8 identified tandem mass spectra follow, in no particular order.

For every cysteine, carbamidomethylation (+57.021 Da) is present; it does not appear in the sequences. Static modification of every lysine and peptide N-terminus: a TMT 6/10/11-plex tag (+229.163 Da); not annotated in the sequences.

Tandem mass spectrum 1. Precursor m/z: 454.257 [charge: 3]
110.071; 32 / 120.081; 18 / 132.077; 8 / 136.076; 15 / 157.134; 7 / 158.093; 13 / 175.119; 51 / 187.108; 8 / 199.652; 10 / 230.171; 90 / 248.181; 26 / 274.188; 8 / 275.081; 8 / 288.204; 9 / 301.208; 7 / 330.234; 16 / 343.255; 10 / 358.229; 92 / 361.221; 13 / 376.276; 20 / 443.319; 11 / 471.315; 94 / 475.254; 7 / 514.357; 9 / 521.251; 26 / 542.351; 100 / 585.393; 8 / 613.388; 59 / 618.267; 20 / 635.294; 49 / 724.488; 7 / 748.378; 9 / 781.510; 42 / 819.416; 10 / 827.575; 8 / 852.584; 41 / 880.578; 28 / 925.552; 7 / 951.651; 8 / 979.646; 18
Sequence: QLAALNCSVR (confident, 99%)
Formula: C54[13C]4H102N17[15N]O17S
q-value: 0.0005
Peak identities: 542.351 (b3); 471.315 (b2); 358.229 (b1); 230.171 (whole tag); 613.388 (b4); 175.119 (y1); 635.294 (y5); 521.251 (y4); 618.267 (y5-NH3); 330.234 (a1); 361.221 (y3); 158.093 (y1-NH3); 443.319 (a2); 819.416 (y7); 514.357 (a3); 748.378 (y6); 275.081 (internal-NC); 274.188 (y2); 187.108 (internal-SV); 585.393 (a4)

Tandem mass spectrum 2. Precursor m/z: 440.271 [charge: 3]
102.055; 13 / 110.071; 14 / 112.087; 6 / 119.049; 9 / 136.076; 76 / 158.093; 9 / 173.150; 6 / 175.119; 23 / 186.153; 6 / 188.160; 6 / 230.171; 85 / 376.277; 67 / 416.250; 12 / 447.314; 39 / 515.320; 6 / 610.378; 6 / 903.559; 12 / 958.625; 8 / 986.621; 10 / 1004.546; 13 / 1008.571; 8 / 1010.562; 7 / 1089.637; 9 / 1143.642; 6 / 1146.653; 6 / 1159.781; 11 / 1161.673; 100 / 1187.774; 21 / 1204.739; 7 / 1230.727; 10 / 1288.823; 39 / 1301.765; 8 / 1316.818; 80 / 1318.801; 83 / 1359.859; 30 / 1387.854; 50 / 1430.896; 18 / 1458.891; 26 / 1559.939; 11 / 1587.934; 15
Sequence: WVNKTGR (probable, 90%)
Formula: C54[13C]8H101N15[15N]2O14
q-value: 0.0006
Peak identities: 230.171 (whole tag); 1318.801 (precursor); 175.119 (y1); 903.559 (y6); 416.250 (b1); 986.621 (b4); 158.093 (y1-NH3); 958.625 (a4); 515.320 (b2); 112.087 (imm. R-NH3)

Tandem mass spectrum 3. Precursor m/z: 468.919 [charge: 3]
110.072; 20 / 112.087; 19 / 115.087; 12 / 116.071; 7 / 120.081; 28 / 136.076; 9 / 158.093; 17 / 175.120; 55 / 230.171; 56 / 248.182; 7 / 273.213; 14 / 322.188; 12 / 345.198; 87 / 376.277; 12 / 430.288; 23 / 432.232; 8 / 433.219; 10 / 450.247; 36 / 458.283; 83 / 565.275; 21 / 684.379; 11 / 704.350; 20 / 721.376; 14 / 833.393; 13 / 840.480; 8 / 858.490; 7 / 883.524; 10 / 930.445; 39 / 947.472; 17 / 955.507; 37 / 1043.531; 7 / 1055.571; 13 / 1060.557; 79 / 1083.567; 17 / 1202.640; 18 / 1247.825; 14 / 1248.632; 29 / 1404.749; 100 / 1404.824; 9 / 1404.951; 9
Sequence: DLPERDQFR (confident, 99%)
Formula: C58[13C]4H98N17[15N]O19
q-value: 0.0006
Peak identities: 1404.749 (precursor); 345.198 (b1); 458.283 (b2); 1060.557 (y8); 230.171 (whole tag); 175.120 (y1); 930.445 (y7-NH3); 955.507 (b6); 450.247 (y3); 120.081 (imm. F); 430.288 (a2); 565.275 (y4); 704.350 (y5-NH3); 112.087 (imm. R-NH3); 1083.567 (b7); 947.472 (y7); 158.093 (y1-NH3); 721.376 (y5); 833.393 (y6-NH3); 1055.571 (a7); 322.188 (y2); 684.379 (b4); 433.219 (y3-NH3); 840.480 (b5); 1043.531 (y8-NH3)

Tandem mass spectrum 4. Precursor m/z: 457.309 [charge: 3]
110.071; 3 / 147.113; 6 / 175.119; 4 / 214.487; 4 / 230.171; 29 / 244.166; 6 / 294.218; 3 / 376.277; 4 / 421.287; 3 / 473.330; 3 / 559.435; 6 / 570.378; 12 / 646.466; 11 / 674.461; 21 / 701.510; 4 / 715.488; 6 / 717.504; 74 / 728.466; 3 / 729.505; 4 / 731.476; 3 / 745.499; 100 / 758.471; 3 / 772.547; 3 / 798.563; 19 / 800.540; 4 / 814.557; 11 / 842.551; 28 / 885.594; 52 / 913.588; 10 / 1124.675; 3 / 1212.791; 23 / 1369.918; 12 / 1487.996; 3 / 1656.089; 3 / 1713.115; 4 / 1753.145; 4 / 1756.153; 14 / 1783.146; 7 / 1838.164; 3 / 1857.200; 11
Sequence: AAKAPPK (probable, 90%)
Formula: C55[13C]12H115N12[15N]3O14
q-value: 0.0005
Peak identities: 230.171 (whole tag); 1369.918 (precursor); 570.378 (y3); 800.540 (b4); 376.277 (y1); 701.510 (a3); 729.505 (b3); 473.330 (y2); 772.547 (a4)

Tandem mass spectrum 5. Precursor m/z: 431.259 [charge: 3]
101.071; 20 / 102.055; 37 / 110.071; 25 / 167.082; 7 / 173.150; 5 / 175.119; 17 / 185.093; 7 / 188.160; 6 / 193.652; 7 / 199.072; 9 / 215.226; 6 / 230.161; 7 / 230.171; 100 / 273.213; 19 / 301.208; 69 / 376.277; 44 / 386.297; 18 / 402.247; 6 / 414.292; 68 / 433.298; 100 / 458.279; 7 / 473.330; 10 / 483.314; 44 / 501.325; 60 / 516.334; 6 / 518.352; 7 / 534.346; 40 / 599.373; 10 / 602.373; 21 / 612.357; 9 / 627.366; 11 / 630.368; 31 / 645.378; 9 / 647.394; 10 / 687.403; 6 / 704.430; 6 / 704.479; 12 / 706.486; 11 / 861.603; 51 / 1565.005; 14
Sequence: AISEQTGK (confident, 99%)
Formula: C50[13C]8H100N12[15N]2O18
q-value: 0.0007
Peak identities: 433.298 (y2); 230.171 (whole tag); 301.208 (b1); 414.292 (b2); 501.325 (b3); 483.314 (b3-H2O); 376.277 (y1); 534.346 (y3); 102.055 (imm. E); 630.368 (b4); 602.373 (a4); 101.071 (imm. Q); 273.213 (a1); 386.297 (a2); 473.330 (a3); 645.378 (y4-NH3); 612.357 (b4-H2O); 516.334 (y3-H2O)

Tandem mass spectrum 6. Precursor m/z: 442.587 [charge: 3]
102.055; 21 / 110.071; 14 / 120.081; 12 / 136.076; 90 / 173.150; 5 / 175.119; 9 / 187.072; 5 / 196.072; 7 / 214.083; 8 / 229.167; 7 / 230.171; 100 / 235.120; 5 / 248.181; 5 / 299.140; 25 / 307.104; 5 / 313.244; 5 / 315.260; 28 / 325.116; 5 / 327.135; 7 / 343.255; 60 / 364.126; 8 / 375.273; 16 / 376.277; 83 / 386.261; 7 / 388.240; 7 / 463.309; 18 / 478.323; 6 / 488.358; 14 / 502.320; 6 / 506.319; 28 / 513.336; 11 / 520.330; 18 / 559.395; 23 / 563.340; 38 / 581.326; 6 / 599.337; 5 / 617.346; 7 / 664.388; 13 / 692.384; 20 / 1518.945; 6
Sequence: IYGENGSK (confident, 99%)
Formula: C53[13C]8H98N12[15N]2O18
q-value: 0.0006
Peak identities: 230.171 (whole tag); 136.076 (imm. Y); 376.277 (y1); 343.255 (b1); 563.340 (b3); 506.319 (b2); 315.260 (a1); 102.055 (imm. E); 692.384 (b4); 520.330 (y3); 463.309 (y2); 664.388 (a4); 617.346 (y4-NH3); 502.320 (y3-H2O); 478.323 (a2); 187.072 (internal-GE)

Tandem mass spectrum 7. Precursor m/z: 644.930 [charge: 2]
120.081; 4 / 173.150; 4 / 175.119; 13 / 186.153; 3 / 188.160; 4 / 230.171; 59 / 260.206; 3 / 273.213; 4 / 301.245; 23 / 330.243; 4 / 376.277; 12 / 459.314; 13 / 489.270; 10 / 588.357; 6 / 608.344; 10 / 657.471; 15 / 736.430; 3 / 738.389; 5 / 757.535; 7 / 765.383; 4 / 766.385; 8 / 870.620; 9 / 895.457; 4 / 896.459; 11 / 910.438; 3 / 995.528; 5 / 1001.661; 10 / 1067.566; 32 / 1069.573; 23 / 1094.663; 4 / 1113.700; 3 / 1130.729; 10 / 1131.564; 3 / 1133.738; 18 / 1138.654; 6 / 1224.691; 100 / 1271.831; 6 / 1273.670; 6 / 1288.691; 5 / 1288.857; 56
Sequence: KAVLMIR (probable, 90%)
Formula: C53[13C]8H111N13[15N]2O12S
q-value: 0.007
Peak identities: 230.171 (whole tag); 1288.857 (precursor); 175.119 (y1); 1001.661 (b5); 870.620 (b4); 757.535 (b3)

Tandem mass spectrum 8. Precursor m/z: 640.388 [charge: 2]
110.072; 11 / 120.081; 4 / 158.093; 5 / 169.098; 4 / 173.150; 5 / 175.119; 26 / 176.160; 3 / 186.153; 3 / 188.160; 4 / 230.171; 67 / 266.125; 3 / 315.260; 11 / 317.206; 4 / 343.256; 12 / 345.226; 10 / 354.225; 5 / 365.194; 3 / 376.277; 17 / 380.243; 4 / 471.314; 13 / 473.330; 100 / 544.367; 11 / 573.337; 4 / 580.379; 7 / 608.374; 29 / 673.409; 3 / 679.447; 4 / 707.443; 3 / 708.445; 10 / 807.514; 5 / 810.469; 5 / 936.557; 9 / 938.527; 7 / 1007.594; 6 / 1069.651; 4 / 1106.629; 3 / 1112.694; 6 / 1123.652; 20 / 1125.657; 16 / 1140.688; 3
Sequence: IQHVVEAVR (confident, 99%)
Formula: C54[13C]4H99N16[15N]O15
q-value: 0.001
Peak identities: 230.171 (whole tag); 608.374 (b3); 175.119 (y1); 471.314 (b2); 343.256 (b1); 110.072 (imm. H); 315.260 (a1); 345.226 (y3); 580.379 (a3); 354.225 (b4 2+); 158.093 (y1-NH3); 573.337 (y5); 679.447 (a4); 707.443 (b4); 365.194 (internal-QHV)

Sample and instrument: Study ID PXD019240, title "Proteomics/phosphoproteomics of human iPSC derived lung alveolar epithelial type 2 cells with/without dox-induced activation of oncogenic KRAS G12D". Sample origin: Homo sapiens. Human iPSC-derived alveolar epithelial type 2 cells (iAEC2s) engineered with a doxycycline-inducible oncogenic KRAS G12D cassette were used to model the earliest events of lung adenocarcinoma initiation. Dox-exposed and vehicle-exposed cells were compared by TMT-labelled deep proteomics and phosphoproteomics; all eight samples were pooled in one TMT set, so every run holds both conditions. enzyme=trypsin. The peptides were measured on Q Exactive HF-X. Fragment m/z values are singly charged equivalents where a charge could be assigned, and as recorded otherwise.